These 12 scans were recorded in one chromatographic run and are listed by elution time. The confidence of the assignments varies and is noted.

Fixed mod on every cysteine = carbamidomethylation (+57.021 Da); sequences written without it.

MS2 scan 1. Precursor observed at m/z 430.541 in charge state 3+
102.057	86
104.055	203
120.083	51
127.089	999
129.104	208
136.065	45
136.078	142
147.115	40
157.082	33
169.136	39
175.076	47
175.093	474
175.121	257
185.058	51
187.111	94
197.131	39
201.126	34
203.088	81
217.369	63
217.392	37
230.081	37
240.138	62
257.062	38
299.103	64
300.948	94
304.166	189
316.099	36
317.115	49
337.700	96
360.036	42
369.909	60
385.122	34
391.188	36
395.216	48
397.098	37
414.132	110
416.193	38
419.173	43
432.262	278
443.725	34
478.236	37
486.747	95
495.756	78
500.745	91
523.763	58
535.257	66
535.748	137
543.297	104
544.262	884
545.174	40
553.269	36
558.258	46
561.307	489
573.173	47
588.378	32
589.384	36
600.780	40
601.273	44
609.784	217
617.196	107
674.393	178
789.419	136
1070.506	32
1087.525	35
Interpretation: AMDS[Dehydrated]NDIEKER
Estimated confidence: 0.50
Runners-up: AMD[Dehydrated]SNDIEKER (prob. 0.40)
Positional isomers that this scan does not fully resolve.
Protein match: Large ribosomal subunit assembly factor BipA (typA, A0A2R8A0V0)
What each peak is under the best match:
102.057	86	Imm-E
104.055	203	Imm-M
120.083	51	n/a
127.089	999	n/a
129.104	208	n/a
136.065	45	n/a
136.078	142	n/a
147.115	40	n/a
157.082	33	n/a
169.136	39	n/a
175.076	47	n/a
175.093	474	a2
175.121	257	y1
185.058	51	internal DS[Dehydrated]
187.111	94	n/a
197.131	39	n/a
201.126	34	n/a
203.088	81	b2
217.369	63	n/a
217.392	37	n/a
230.081	37	internal ND
240.138	62	n/a
257.062	38	n/a
299.103	64	internal DS[Dehydrated]N
300.948	94	n/a
304.166	189	y2
316.099	36	internal MDS[Dehydrated]
317.115	49	n/a
337.700	96	y5 2+
360.036	42	n/a
369.909	60	n/a
385.122	34	n/a
391.188	36	n/a
395.216	48	y6 2+
397.098	37	n/a
414.132	110	internal DS[Dehydrated]ND
416.193	38	n/a
419.173	43	n/a
432.262	278	y3
443.725	34	y7-NH3 2+
478.236	37	y8-NH3 2+
486.747	95	y8 2+
495.756	78	n/a
500.745	91	n/a
523.763	58	n/a
535.257	66	y9-H2O 2+
535.748	137	y9-NH3 2+
543.297	104	y4-H2O
544.262	884	y9 2+
545.174	40	n/a
553.269	36	n/a
558.258	46	n/a
561.307	489	y4
573.173	47	n/a
588.378	32	n/a
589.384	36	n/a
600.780	40	y10-H2O 2+
601.273	44	y10-NH3 2+
609.784	217	y10 2+
617.196	107	n/a
674.393	178	y5
789.419	136	y6
1070.506	32	n/a
1087.525	35	y9

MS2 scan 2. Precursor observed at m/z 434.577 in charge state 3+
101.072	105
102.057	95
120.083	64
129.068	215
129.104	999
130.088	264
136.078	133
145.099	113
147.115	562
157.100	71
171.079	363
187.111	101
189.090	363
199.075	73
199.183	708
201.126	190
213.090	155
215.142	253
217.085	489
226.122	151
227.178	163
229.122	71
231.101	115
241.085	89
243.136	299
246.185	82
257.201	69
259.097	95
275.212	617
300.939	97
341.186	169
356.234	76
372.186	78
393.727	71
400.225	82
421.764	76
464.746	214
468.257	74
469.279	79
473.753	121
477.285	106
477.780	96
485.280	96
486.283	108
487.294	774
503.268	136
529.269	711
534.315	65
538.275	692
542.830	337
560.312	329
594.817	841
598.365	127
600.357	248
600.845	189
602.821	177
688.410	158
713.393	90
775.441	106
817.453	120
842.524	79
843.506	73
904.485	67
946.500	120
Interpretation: LLEEEKGEQVK
Estimated confidence: 0.99
Runners-up: none in contention
Molecular formula: C56H96N14O21 | Cleavages seen: 8 of 10 | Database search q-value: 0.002 | Protein match: Thioredoxin (trxA, A0A2R8A1R7) | Termini: one end was not made by the enzyme
What each peak is:
101.072	105	Imm-Q
102.057	95	Imm-E
120.083	64	n/a
129.068	215	n/a
129.104	999	y1-H2O
130.088	264	y1-NH3
136.078	133	n/a
145.099	113	n/a
147.115	562	y1
157.100	71	n/a
171.079	363	n/a
187.111	101	n/a
189.090	363	n/a
199.075	73	n/a
199.183	708	a2
201.126	190	n/a
213.090	155	n/a
215.142	253	n/a
217.085	489	n/a
226.122	151	n/a
227.178	163	b2
229.122	71	n/a
231.101	115	n/a
241.085	89	n/a
243.136	299	n/a
246.185	82	y2
257.201	69	n/a
259.097	95	n/a
275.212	617	n/a
300.939	97	n/a
341.186	169	n/a
356.234	76	y3-H2O
372.186	78	n/a
393.727	71	n/a
400.225	82	y7-H2O 2+
421.764	76	n/a
464.746	214	y8-H2O 2+
468.257	74	n/a
469.279	79	n/a
473.753	121	y8 2+
477.285	106	n/a
477.780	96	n/a
485.280	96	y4-H2O
486.283	108	n/a
487.294	774	n/a
503.268	136	n/a
529.269	711	y9-H2O 2+
534.315	65	n/a
538.275	692	y9 2+
542.830	337	n/a
560.312	329	y5
594.817	841	y10 2+
598.365	127	n/a
600.357	248	n/a
600.845	189	n/a
602.821	177	n/a
688.410	158	y6
713.393	90	n/a
775.441	106	n/a
817.453	120	y7
842.524	79	n/a
843.506	73	n/a
904.485	67	n/a
946.500	120	y8

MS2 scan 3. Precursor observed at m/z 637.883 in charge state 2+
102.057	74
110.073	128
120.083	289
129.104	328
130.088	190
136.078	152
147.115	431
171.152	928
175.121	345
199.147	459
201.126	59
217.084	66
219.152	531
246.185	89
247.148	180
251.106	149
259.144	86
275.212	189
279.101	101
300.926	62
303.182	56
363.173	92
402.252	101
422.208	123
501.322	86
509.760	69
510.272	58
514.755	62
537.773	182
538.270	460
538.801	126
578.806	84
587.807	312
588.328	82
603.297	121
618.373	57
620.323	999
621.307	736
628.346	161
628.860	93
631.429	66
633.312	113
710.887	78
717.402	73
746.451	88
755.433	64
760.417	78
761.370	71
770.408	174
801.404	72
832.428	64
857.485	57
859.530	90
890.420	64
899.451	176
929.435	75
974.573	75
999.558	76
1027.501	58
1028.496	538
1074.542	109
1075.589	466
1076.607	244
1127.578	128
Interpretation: VVTDLDLKDKK isolated at M+1
Estimated confidence: 0.99
Runners-up: none in contention
Molecular formula: C56H100N14O19 | Cleavages seen: 7 of 10 | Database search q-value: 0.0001
What each peak is:
102.057	74	n/a
110.073	128	n/a
120.083	289	n/a
129.104	328	y1-H2O
130.088	190	y1-NH3
136.078	152	n/a
147.115	431	y1
171.152	928	a2
175.121	345	n/a
199.147	459	b2
201.126	59	n/a
217.084	66	n/a
219.152	531	n/a
246.185	89	n/a
247.148	180	n/a
251.106	149	n/a
259.144	86	n/a
275.212	189	y2
279.101	101	n/a
300.926	62	n/a
303.182	56	n/a
363.173	92	n/a
402.252	101	n/a
422.208	123	n/a
501.322	86	n/a
509.760	69	n/a
510.272	58	n/a
514.755	62	n/a
537.773	182	n/a
538.270	460	n/a
538.801	126	n/a
578.806	84	n/a
587.807	312	n/a
588.328	82	n/a
603.297	121	n/a
618.373	57	n/a
620.323	999	n/a
621.307	736	n/a
628.346	161	n/a
628.860	93	n/a
631.429	66	y5
633.312	113	n/a
710.887	78	n/a
717.402	73	n/a
746.451	88	y6
755.433	64	n/a
760.417	78	n/a
761.370	71	n/a
770.408	174	n/a
801.404	72	n/a
832.428	64	n/a
857.485	57	n/a
859.530	90	y7
890.420	64	n/a
899.451	176	n/a
929.435	75	n/a
974.573	75	y8
999.558	76	b9
1027.501	58	n/a
1028.496	538	n/a
1074.542	109	n/a
1075.589	466	n/a
1076.607	244	n/a
1127.578	128	n/a

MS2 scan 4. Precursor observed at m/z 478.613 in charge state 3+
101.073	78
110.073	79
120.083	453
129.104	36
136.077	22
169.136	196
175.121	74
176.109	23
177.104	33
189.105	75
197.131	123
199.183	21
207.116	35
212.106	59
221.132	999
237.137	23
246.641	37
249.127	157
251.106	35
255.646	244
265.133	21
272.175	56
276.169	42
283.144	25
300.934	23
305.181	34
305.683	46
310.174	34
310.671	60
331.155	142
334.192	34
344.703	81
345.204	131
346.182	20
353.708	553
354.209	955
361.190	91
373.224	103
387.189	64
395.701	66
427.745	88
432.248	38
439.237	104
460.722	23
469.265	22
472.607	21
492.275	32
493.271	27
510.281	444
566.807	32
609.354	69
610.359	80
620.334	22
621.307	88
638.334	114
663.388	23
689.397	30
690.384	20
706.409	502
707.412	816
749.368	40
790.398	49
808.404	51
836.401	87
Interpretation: QIVHPDLNNVRK isolated at M+1
Estimated confidence: 0.50
Runners-up: other (prob. 0.50)
What each peak is:
101.073	78	a1
110.073	79	Imm-H
120.083	453	n/a
129.104	36	n/a
136.077	22	n/a
169.136	196	n/a
175.121	74	n/a
176.109	23	n/a
177.104	33	n/a
189.105	75	n/a
197.131	123	n/a
199.183	21	n/a
207.116	35	n/a
212.106	59	n/a
221.132	999	n/a
237.137	23	n/a
246.641	37	n/a
249.127	157	n/a
251.106	35	n/a
255.646	244	n/a
265.133	21	n/a
272.175	56	n/a
276.169	42	n/a
283.144	25	n/a
300.934	23	n/a
305.181	34	n/a
305.683	46	n/a
310.174	34	n/a
310.671	60	n/a
331.155	142	n/a
334.192	34	n/a
344.703	81	n/a
345.204	131	n/a
346.182	20	n/a
353.708	553	n/a
354.209	955	n/a
361.190	91	n/a
373.224	103	n/a
387.189	64	n/a
395.701	66	n/a
427.745	88	n/a
432.248	38	n/a
439.237	104	n/a
460.722	23	n/a
469.265	22	y8-H2O 2+
472.607	21	n/a
492.275	32	n/a
493.271	27	n/a
510.281	444	n/a
566.807	32	n/a
609.354	69	n/a
610.359	80	n/a
620.334	22	n/a
621.307	88	n/a
638.334	114	n/a
663.388	23	n/a
689.397	30	n/a
690.384	20	n/a
706.409	502	n/a
707.412	816	n/a
749.368	40	n/a
790.398	49	n/a
808.404	51	n/a
836.401	87	n/a

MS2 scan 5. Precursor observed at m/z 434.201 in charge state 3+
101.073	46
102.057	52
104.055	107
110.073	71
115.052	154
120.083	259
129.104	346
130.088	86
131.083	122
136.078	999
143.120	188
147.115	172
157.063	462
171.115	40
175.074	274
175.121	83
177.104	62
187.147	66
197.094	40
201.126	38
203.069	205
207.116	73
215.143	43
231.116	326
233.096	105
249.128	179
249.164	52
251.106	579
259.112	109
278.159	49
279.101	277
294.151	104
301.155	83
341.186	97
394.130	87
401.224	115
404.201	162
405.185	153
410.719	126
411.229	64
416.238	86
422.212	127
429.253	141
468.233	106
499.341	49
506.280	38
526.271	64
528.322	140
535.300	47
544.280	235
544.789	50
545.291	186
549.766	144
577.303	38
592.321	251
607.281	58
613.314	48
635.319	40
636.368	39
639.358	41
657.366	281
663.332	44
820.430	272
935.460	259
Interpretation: SDYDYLDKD[Dehydrated]GK
Estimated confidence: 0.85
Runners-up: other (prob. 0.15)
Molecular formula: C57H81N13O22 | Cleavages seen: 9 of 10 | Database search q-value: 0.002
What each peak is:
101.073	46	n/a
102.057	52	n/a
104.055	107	n/a
110.073	71	n/a
115.052	154	n/a
120.083	259	n/a
129.104	346	y1-H2O
130.088	86	y1-NH3
131.083	122	n/a
136.078	999	Imm-Y
143.120	188	n/a
147.115	172	y1
157.063	462	n/a
171.115	40	n/a
175.074	274	a2
175.121	83	n/a
177.104	62	n/a
187.147	66	n/a
197.094	40	n/a
201.126	38	n/a
203.069	205	b2
207.116	73	n/a
215.143	43	n/a
231.116	326	n/a
233.096	105	n/a
249.128	179	n/a
249.164	52	n/a
251.106	579	n/a
259.112	109	n/a
278.159	49	n/a
279.101	277	n/a
294.151	104	n/a
301.155	83	y3
341.186	97	n/a
394.130	87	internal DYD
401.224	115	n/a
404.201	162	n/a
405.185	153	n/a
410.719	126	y7 2+
411.229	64	n/a
416.238	86	n/a
422.212	127	n/a
429.253	141	y4
468.233	106	y8 2+
499.341	49	n/a
506.280	38	n/a
526.271	64	y5-H2O
528.322	140	n/a
535.300	47	n/a
544.280	235	y5
544.789	50	n/a
545.291	186	n/a
549.766	144	y9 2+
577.303	38	n/a
592.321	251	n/a
607.281	58	y10 2+
613.314	48	n/a
635.319	40	n/a
636.368	39	n/a
639.358	41	y6-H2O
657.366	281	y6
663.332	44	n/a
820.430	272	y7
935.460	259	y8

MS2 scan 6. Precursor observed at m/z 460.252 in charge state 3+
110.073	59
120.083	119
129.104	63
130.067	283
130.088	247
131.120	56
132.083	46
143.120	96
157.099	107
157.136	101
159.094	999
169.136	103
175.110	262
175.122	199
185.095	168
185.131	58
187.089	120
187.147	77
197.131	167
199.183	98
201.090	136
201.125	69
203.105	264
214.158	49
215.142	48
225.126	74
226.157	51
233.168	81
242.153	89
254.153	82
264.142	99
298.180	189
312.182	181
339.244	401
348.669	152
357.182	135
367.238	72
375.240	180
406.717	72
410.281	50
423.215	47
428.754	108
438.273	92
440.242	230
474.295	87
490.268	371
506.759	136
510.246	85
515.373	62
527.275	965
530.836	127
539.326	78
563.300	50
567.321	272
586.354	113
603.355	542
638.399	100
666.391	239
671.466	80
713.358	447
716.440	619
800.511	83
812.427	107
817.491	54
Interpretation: GLT[Dehydrated]LAEVWSQHR
Estimated confidence: 0.85
Runners-up: other (prob. 0.15)
Molecular formula: C62H95N19O17 | Cleavages seen: 9 of 11 | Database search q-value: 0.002 | Protein match: Mannose-6-phosphate isomerase (manA, A0AAW8R8Z0)
What each peak is:
110.073	59	Imm-H
120.083	119	n/a
129.104	63	n/a
130.067	283	n/a
130.088	247	n/a
131.120	56	n/a
132.083	46	n/a
143.120	96	a2
157.099	107	n/a
157.136	101	internal LA-CO
159.094	999	Imm-W
169.136	103	internal LT[Dehydrated]-CO
175.110	262	n/a
175.122	199	y1
185.095	168	n/a
185.131	58	internal LA
187.089	120	n/a
187.147	77	n/a
197.131	167	internal LT[Dehydrated]
199.183	98	n/a
201.090	136	internal AE
201.125	69	n/a
203.105	264	n/a
214.158	49	n/a
215.142	48	n/a
225.126	74	n/a
226.157	51	a3
233.168	81	n/a
242.153	89	n/a
254.153	82	b3
264.142	99	y4 2+
298.180	189	n/a
312.182	181	y2
339.244	401	a4
348.669	152	y5-NH3 2+
357.182	135	y5 2+
367.238	72	b4
375.240	180	n/a
406.717	72	y6 2+
410.281	50	a5
423.215	47	y3-NH3
428.754	108	n/a
438.273	92	b5
440.242	230	y3
474.295	87	n/a
490.268	371	n/a
506.759	136	y8 2+
510.246	85	y4-NH3
515.373	62	n/a
527.275	965	y4
530.836	127	n/a
539.326	78	a6
563.300	50	y9 2+
567.321	272	b6
586.354	113	n/a
603.355	542	n/a
638.399	100	a7
666.391	239	b7
671.466	80	n/a
713.358	447	y5
716.440	619	n/a
800.511	83	n/a
812.427	107	y6
817.491	54	n/a

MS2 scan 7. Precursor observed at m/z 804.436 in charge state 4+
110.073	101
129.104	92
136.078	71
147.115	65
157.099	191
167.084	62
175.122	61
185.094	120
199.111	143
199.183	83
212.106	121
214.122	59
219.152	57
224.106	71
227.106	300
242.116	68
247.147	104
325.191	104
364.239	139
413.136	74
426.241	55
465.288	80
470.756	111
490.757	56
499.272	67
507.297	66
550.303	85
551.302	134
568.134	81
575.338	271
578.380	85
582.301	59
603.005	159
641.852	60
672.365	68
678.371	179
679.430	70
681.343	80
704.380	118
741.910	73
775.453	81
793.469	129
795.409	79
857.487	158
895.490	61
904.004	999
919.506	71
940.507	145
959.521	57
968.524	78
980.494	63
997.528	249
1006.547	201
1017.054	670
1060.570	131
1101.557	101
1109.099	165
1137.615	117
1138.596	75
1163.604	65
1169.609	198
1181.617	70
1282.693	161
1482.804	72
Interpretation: ILHTLTNM[Oxidation]GPSPEPNLTVLYSSKEPVGFR isolated at M+1
Estimated confidence: 0.99
Runners-up: none in contention
Molecular formula: C144H229N37O44S | Cleavages seen: 18 of 28 | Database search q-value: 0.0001 | Protein match: Formate acetyltransferase (pflB, A0AAW8RFT6)
What each peak is:
110.073	101	Imm-H
129.104	92	internal VG-CO
136.078	71	Imm-Y
147.115	65	n/a
157.099	191	internal VG
167.084	62	internal PS-H2O
175.122	61	y1
185.094	120	internal PS
199.111	143	internal PE-CO
199.183	83	a2
212.106	121	internal PN
214.122	59	n/a
219.152	57	n/a
224.106	71	internal GPS-H2O
227.106	300	internal PE
242.116	68	internal GPS
247.147	104	n/a
325.191	104	internal PNL
364.239	139	b3
413.136	74	n/a
426.241	55	internal PNLT
465.288	80	b4
470.756	111	b8 2+
490.757	56	b9-NH3 2+
499.272	67	b9 2+
507.297	66	n/a
550.303	85	n/a
551.302	134	n/a
568.134	81	n/a
575.338	271	y5
578.380	85	n/a
582.301	59	b11-H2O 2+
603.005	159	y16 3+
641.852	60	y11 2+
672.365	68	n/a
678.371	179	y18 3+
679.430	70	b6
681.343	80	n/a
704.380	118	y6
741.910	73	y13 2+
775.453	81	b7-H2O
793.469	129	b7
795.409	79	n/a
857.487	158	n/a
895.490	61	y16-NH3 2+
904.004	999	y16 2+
919.506	71	y8
940.507	145	b8
959.521	57	y17-H2O 2+
968.524	78	y17 2+
980.494	63	b9-NH3
997.528	249	b9
1006.547	201	y9
1017.054	670	y18 2+
1060.570	131	y19 2+
1101.557	101	n/a
1109.099	165	y20 2+
1137.615	117	y21 2+
1138.596	75	n/a
1163.604	65	b11-H2O
1169.609	198	y10
1181.617	70	b11
1282.693	161	y11
1482.804	72	y13

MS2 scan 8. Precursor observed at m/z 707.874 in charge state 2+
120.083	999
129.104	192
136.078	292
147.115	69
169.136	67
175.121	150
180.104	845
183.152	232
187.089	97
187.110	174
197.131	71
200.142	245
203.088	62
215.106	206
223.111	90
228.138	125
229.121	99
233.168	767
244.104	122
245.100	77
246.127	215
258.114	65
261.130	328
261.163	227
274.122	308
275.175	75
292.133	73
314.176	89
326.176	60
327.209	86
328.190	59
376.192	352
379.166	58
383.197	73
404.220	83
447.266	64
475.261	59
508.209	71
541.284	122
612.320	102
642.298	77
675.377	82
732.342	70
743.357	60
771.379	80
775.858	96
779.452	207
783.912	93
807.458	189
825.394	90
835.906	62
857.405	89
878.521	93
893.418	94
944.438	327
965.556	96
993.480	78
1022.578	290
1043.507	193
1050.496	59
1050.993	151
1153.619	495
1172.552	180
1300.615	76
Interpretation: LM[Oxidation]MGSVSQYIIR isolated at M+1
Estimated confidence: 0.99
Runners-up: none in contention
Molecular formula: C61H104N16O18S2 | Cleavages seen: 6 of 11 | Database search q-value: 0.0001
What each peak is:
120.083	999	n/a
129.104	192	n/a
136.078	292	Imm-Y
147.115	69	n/a
169.136	67	n/a
175.121	150	y1
180.104	845	n/a
183.152	232	n/a
187.089	97	n/a
187.110	174	n/a
197.131	71	b2-CH4SO
200.142	245	n/a
203.088	62	n/a
215.106	206	n/a
223.111	90	n/a
228.138	125	n/a
229.121	99	n/a
233.168	767	n/a
244.104	122	n/a
245.100	77	n/a
246.127	215	n/a
258.114	65	n/a
261.130	328	b2
261.163	227	n/a
274.122	308	n/a
275.175	75	n/a
292.133	73	n/a
314.176	89	n/a
326.176	60	n/a
327.209	86	n/a
328.190	59	n/a
376.192	352	n/a
379.166	58	internal SQY
383.197	73	n/a
404.220	83	n/a
447.266	64	n/a
475.261	59	n/a
508.209	71	n/a
541.284	122	n/a
612.320	102	n/a
642.298	77	n/a
675.377	82	parent-CH4SO 2+
732.342	70	n/a
743.357	60	n/a
771.379	80	n/a
775.858	96	n/a
779.452	207	y6
783.912	93	n/a
807.458	189	n/a
825.394	90	n/a
835.906	62	n/a
857.405	89	n/a
878.521	93	y7
893.418	94	n/a
944.438	327	n/a
965.556	96	y8
993.480	78	n/a
1022.578	290	y9
1043.507	193	n/a
1050.496	59	n/a
1050.993	151	n/a
1153.619	495	y10
1172.552	180	n/a
1300.615	76	n/a

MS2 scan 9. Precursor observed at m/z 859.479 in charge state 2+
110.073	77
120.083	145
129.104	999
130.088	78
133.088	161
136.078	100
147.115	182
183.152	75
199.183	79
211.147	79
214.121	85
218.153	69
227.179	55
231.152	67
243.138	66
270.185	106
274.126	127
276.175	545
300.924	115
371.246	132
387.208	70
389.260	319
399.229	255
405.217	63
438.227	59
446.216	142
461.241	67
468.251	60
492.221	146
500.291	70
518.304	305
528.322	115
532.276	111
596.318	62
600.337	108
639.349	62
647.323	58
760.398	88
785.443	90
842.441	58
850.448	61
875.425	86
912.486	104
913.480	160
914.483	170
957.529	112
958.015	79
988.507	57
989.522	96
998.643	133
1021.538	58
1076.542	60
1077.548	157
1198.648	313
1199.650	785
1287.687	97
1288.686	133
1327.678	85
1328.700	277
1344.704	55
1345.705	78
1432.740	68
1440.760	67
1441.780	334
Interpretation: FKIEPIIDEVANAEK isolated at M+2
Estimated confidence: 0.99
Runners-up: none in contention
Molecular formula: C78H126N18O25 | Cleavages seen: 9 of 14 | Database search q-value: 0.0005 | Protein match: DNA polymerase III PolC-type (polC, A0AAW8RE42)
What each peak is:
110.073	77	n/a
120.083	145	Imm-F
129.104	999	y1-H2O
130.088	78	y1-NH3
133.088	161	n/a
136.078	100	n/a
147.115	182	y1
183.152	75	n/a
199.183	79	n/a
211.147	79	n/a
214.121	85	n/a
218.153	69	n/a
227.179	55	n/a
231.152	67	n/a
243.138	66	n/a
270.185	106	n/a
274.126	127	n/a
276.175	545	b2
300.924	115	n/a
371.246	132	b3-H2O
387.208	70	n/a
389.260	319	b3
399.229	255	n/a
405.217	63	n/a
438.227	59	n/a
446.216	142	n/a
461.241	67	y4
468.251	60	n/a
492.221	146	n/a
500.291	70	b4-H2O
518.304	305	b4
528.322	115	n/a
532.276	111	y5
596.318	62	n/a
600.337	108	n/a
639.349	62	n/a
647.323	58	n/a
760.398	88	y7
785.443	90	n/a
842.441	58	n/a
850.448	61	n/a
875.425	86	y8
912.486	104	n/a
913.480	160	n/a
914.483	170	n/a
957.529	112	n/a
958.015	79	n/a
988.507	57	y9
989.522	96	n/a
998.643	133	n/a
1021.538	58	n/a
1076.542	60	n/a
1077.548	157	n/a
1198.648	313	y11
1199.650	785	y11 13C
1287.687	97	n/a
1288.686	133	n/a
1327.678	85	y12
1328.700	277	n/a
1344.704	55	n/a
1345.705	78	n/a
1432.740	68	n/a
1440.760	67	n/a
1441.780	334	n/a

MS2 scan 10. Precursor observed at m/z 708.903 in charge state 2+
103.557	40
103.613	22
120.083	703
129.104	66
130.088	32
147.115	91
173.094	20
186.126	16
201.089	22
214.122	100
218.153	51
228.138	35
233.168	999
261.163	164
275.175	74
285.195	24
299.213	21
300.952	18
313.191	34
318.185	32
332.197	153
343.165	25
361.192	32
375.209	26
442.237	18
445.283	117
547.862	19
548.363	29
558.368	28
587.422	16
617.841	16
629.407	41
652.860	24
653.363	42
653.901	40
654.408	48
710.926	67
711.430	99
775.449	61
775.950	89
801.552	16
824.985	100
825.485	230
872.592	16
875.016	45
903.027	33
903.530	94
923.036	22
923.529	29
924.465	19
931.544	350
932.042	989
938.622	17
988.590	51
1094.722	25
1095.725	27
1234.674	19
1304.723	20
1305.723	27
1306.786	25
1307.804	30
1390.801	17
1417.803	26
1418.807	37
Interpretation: AENNDATILTLLK isolated at M+1
Estimated confidence: 0.65
Runners-up: other (prob. 0.35)
What each peak is:
103.557	40	n/a
103.613	22	n/a
120.083	703	n/a
129.104	66	y1-H2O
130.088	32	y1-NH3
147.115	91	y1
173.094	20	a2
186.126	16	n/a
201.089	22	b2
214.122	100	n/a
218.153	51	n/a
228.138	35	n/a
233.168	999	n/a
261.163	164	n/a
275.175	74	n/a
285.195	24	n/a
299.213	21	n/a
300.952	18	n/a
313.191	34	n/a
318.185	32	n/a
332.197	153	n/a
343.165	25	n/a
361.192	32	n/a
375.209	26	n/a
442.237	18	n/a
445.283	117	n/a
547.862	19	n/a
548.363	29	n/a
558.368	28	n/a
587.422	16	y5
617.841	16	n/a
629.407	41	n/a
652.860	24	n/a
653.363	42	n/a
653.901	40	n/a
654.408	48	n/a
710.926	67	n/a
711.430	99	n/a
775.449	61	n/a
775.950	89	n/a
801.552	16	y7
824.985	100	n/a
825.485	230	n/a
872.592	16	y8
875.016	45	n/a
903.027	33	n/a
903.530	94	n/a
923.036	22	n/a
923.529	29	n/a
924.465	19	n/a
931.544	350	n/a
932.042	989	n/a
938.622	17	n/a
988.590	51	n/a
1094.722	25	n/a
1095.725	27	n/a
1234.674	19	n/a
1304.723	20	n/a
1305.723	27	n/a
1306.786	25	n/a
1307.804	30	n/a
1390.801	17	n/a
1417.803	26	n/a
1418.807	37	n/a

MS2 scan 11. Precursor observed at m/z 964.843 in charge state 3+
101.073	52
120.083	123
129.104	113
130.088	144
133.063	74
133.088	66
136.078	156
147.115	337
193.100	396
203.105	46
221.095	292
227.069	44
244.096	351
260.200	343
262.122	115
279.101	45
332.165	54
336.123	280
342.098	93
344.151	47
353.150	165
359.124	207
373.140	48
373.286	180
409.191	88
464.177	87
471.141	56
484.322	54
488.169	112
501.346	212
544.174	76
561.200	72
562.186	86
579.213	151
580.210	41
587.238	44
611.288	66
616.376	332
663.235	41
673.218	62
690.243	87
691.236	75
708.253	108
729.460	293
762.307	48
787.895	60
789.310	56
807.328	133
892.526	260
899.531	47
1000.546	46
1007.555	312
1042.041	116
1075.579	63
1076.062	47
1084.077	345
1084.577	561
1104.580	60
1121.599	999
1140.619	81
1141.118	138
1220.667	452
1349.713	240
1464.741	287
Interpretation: TTFNFLPTGDLYQVEHQGIQLNQVK isolated at M+2
Estimated confidence: 0.55
Runners-up: other (prob. 0.45)
What each peak is:
101.073	52	Imm-Q
120.083	123	Imm-F
129.104	113	y1-H2O
130.088	144	y1-NH3
133.063	74	n/a
133.088	66	n/a
136.078	156	Imm-Y
147.115	337	y1
193.100	396	n/a
203.105	46	b2
221.095	292	n/a
227.069	44	n/a
244.096	351	n/a
260.200	343	n/a
262.122	115	n/a
279.101	45	n/a
332.165	54	b3-H2O
336.123	280	n/a
342.098	93	n/a
344.151	47	n/a
353.150	165	n/a
359.124	207	n/a
373.140	48	n/a
373.286	180	n/a
409.191	88	n/a
464.177	87	n/a
471.141	56	n/a
484.322	54	n/a
488.169	112	n/a
501.346	212	n/a
544.174	76	n/a
561.200	72	n/a
562.186	86	n/a
579.213	151	n/a
580.210	41	n/a
587.238	44	n/a
611.288	66	b5
616.376	332	n/a
663.235	41	n/a
673.218	62	n/a
690.243	87	n/a
691.236	75	n/a
708.253	108	n/a
729.460	293	n/a
762.307	48	n/a
787.895	60	n/a
789.310	56	n/a
807.328	133	n/a
892.526	260	n/a
899.531	47	n/a
1000.546	46	n/a
1007.555	312	n/a
1042.041	116	n/a
1075.579	63	n/a
1076.062	47	n/a
1084.077	345	y19 2+
1084.577	561	y19 2+ 13C
1104.580	60	n/a
1121.599	999	n/a
1140.619	81	y20 2+
1141.118	138	y20 2+ 13C
1220.667	452	n/a
1349.713	240	n/a
1464.741	287	n/a

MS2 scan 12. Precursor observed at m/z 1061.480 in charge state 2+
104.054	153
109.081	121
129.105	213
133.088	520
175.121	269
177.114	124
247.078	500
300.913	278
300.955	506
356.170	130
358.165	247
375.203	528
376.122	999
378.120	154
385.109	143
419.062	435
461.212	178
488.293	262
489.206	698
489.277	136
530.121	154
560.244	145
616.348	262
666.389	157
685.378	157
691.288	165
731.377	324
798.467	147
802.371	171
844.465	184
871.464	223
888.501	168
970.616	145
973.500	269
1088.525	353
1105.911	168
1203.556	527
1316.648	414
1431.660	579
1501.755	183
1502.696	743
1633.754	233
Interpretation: MDELMADLDDQ[Deamidated]LDQIAER
Estimated confidence: 0.99
Runners-up: none in contention
Molecular formula: C86H140N22O36S2 | Cleavages seen: 15 of 17 | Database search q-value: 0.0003
What each peak is:
104.054	153	Imm-M
109.081	121	n/a
129.105	213	n/a
133.088	520	n/a
175.121	269	y1
177.114	124	n/a
247.078	500	b2
300.913	278	n/a
300.955	506	n/a
356.170	130	n/a
358.165	247	internal DEL
375.203	528	y3
376.122	999	b3
378.120	154	n/a
385.109	143	n/a
419.062	435	n/a
461.212	178	a4
488.293	262	y4
489.206	698	b4
489.277	136	n/a
530.121	154	n/a
560.244	145	n/a
616.348	262	y5
666.389	157	n/a
685.378	157	n/a
691.288	165	b6
731.377	324	y6
798.467	147	n/a
802.371	171	n/a
844.465	184	y7
871.464	223	n/a
888.501	168	n/a
970.616	145	n/a
973.500	269	y8
1088.525	353	y9
1105.911	168	n/a
1203.556	527	y10
1316.648	414	y11
1431.660	579	y12
1501.755	183	n/a
1502.696	743	y13
1633.754	233	y14

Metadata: Experimental condition: material: bacterial cells; medium: meat simulation medium; time: exponential growth phase. Peptides were produced with trypsin as the protease. Recorded with HCD fragmentation (instrument: Q Exactive HF-X).